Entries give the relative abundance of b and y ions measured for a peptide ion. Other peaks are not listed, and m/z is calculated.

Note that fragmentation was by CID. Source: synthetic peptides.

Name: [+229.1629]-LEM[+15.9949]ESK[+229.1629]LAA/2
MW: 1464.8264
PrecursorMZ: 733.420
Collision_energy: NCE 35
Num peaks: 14
316.2206 1 y4++
343.2543 16 b1
472.2969 32 b2
596.8361 35 b6++
619.3323 4 b3
631.4340 7 y4
653.3781 87 b7++
688.8966 100 b8++
718.4661 32 y5
748.3749 14 b4
835.4069 3 b5
847.5087 8 y6
994.5441 20 y7
1123.5867 15 y8

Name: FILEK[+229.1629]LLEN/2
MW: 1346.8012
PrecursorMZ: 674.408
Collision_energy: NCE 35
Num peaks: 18
261.1598 2 b2
262.1034 4 y2
374.2438 1 b3
375.1874 5 y3
423.2683 2 y5++
430.7758 4 b5++
487.7896 16 y6++
488.2715 5 y4
503.2864 9 b4
543.8599 23 b7++
544.3317 23 y7++
608.3812 100 b8++
845.5294 2 y5
860.5443 6 b5
973.6284 9 b6
974.5720 7 y6
1086.7124 19 b7
1087.6560 13 y7

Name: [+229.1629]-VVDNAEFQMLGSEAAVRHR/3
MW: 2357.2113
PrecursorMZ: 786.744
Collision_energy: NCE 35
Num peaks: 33
284.1773 3 y4++
312.1779 6 y2
329.2386 11 b1
355.2144 11 y6++
428.3070 9 b2
463.2518 3 y8++
491.7625 3 y9++
543.3340 40 b3
548.3045 3 y10++
567.3474 3 y4
613.8248 6 y11++
638.3845 3 y5
657.3769 14 b4
677.8541 6 y12++
709.4216 6 y6
728.4140 17 b5
751.3882 43 y13++
838.4642 3 y7
851.4281 11 y15++
857.4566 71 b6
908.4496 100 y16++
925.4962 6 y8
965.9631 34 y17++
982.5177 11 y9
1004.5250 11 b7
1015.4973 66 y18++
1024.0276 40 b17++
1092.5571 77 b18++
1095.6018 3 y10
1132.5836 17 b8
1226.6422 3 y11
1263.6241 6 b9
1376.7081 3 b10

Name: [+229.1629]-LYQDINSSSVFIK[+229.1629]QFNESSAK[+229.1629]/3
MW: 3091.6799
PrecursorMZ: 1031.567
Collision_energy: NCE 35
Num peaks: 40
343.2543 14 b1
376.2757 12 y1
447.3128 6 y2
506.3176 12 b2
534.3448 7 y3
621.3769 23 y4
634.3762 15 b3
749.4031 100 b4
750.4195 53 y5
805.4693 5 y10++
862.4872 16 b5
864.4624 26 y6
879.0035 27 y11++
928.5377 9 y12++
972.0538 9 y13++
976.5301 17 b6
977.5562 49 b13++
1011.5308 23 y7
1015.5698 12 y14++
1041.5854 17 b14++
1059.0858 2 y15++
1063.5621 6 b7
1115.1196 4 b15++
1116.1073 27 y16++
1139.5895 20 y8
1150.5941 5 b8
1172.1411 25 b16++
1230.1627 22 y18++
1236.6624 26 b17++
1237.6262 36 b9
1280.1783 2 b18++
1294.1920 4 y19++
1323.6945 6 b19++
1336.6946 9 b10
1359.2130 2 b20++
1483.7631 7 b11
1496.8473 12 y9
1596.8470 7 b12
1609.9314 4 y10
1756.9998 5 y11

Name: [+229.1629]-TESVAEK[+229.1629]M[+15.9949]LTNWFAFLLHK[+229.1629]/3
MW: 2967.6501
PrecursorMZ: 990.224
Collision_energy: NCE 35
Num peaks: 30
376.2757 33 y1
460.2605 7 b2
513.3347 40 y2
602.3529 13 b7++
626.4187 27 y3
646.3609 13 b4
675.8706 7 b8++
702.9031 7 y9++
717.3980 7 b5
732.4127 13 b9++
739.5027 20 y4
782.9365 13 b10++
839.9579 20 b11++
846.4406 13 b6
886.5712 27 y5
932.9976 27 b12++
957.6083 100 y6
1006.5318 13 b13++
1042.0504 27 b14++
1062.1156 7 y13++
1104.6768 20 y7
1115.5846 27 b15++
1126.6370 7 y14++
1162.1555 13 y15++
1172.1266 53 b16++
1228.6686 40 b17++
1255.2057 13 y17++
1290.7560 13 y8
1297.1981 13 b18++
1404.7990 13 y9

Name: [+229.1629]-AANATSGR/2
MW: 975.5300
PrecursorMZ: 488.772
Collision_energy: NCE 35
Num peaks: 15
175.1190 26 y1
232.1404 12 y2
246.1323 14 y5++
301.2073 44 b1
303.1537 9 y6++
319.1725 13 y3
338.6723 6 y7++
372.2444 41 b2
420.2201 58 y4
557.3245 68 b4
605.3002 34 y6
658.3721 100 b5
676.3373 84 y7
745.4042 53 b6
802.4257 62 b7

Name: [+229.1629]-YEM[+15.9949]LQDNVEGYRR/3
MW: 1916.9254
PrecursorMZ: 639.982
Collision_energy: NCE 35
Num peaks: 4
276.1561 20 y4++
447.2330 100 y7++
872.4141 20 b12++
1025.4811 20 b6

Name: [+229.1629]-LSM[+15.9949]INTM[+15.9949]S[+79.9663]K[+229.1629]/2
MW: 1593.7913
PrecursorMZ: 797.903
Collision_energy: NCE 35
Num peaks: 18
343.2543 26 b1
376.2757 100 y1
430.2863 13 b2
453.2037 3 y5++
509.7457 3 y6++
543.2741 6 y2
577.3217 19 b3
583.2634 2 y7++
626.7794 18 y8++
690.3095 34 y3
791.3572 3 y4
804.4487 5 b5
905.4001 26 y5
1018.4842 16 y6
1052.5317 17 b7
1165.5195 4 y7
1219.5302 6 b8
1252.5516 15 y8

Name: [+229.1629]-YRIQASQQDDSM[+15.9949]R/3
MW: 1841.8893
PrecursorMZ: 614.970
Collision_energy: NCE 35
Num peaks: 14
395.7423 2 b4++
409.1864 13 y3
431.2608 1 b5++
474.7769 2 b6++
524.2133 10 y4
538.8062 4 b7++
602.8354 3 b8++
639.2403 2 y5
660.3489 56 b9++
662.4187 1 b3
717.8624 100 b10++
761.3784 10 b11++
767.2988 2 y6
834.8961 5 b12++

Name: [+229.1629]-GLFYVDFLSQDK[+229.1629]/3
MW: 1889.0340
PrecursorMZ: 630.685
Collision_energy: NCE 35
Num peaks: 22
310.1843 6 y3++
353.7003 16 y4++
376.2757 60 y1
400.2757 3 b2
410.2423 6 y5++
483.7765 8 y6++
491.3027 100 y2
541.2900 47 y7++
547.3442 12 b3
590.8242 9 y8++
619.3613 88 y3
672.3558 4 y9++
706.3933 68 y4
710.4075 14 b4
802.4321 6 y11++
809.4759 17 b5
819.4774 13 y5
924.5028 48 b6
966.5458 22 y6
1071.5713 42 b7
1184.6553 18 b8
1271.6874 5 b9

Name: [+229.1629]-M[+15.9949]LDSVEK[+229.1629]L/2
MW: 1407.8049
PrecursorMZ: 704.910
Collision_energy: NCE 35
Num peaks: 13
377.2056 8 b1
489.3598 27 y2
490.2897 8 b2
605.3166 45 b3
618.4024 12 y3
639.3624 21 b7++
692.3486 3 b4
717.4708 5 y4
791.4171 5 b5
804.5028 100 y5
919.5298 16 y6
920.4597 18 b6
1032.6139 16 y7

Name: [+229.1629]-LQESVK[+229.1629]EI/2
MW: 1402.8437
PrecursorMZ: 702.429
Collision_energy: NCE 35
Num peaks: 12
343.2543 25 b1
471.3128 18 b2
572.3605 56 b6++
600.3555 34 b3
618.4024 22 y3
636.8818 100 b7++
687.3875 17 b4
717.4708 8 y4
786.4559 16 b5
804.5028 39 y5
933.5454 23 y6
1061.6040 39 y7

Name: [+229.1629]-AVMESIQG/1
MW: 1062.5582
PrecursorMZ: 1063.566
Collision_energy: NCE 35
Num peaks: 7
301.2073 2 b1
400.2757 15 b2
531.3162 17 b3
660.3588 49 b4
747.3909 75 b5
860.4749 81 b6
988.5335 100 b7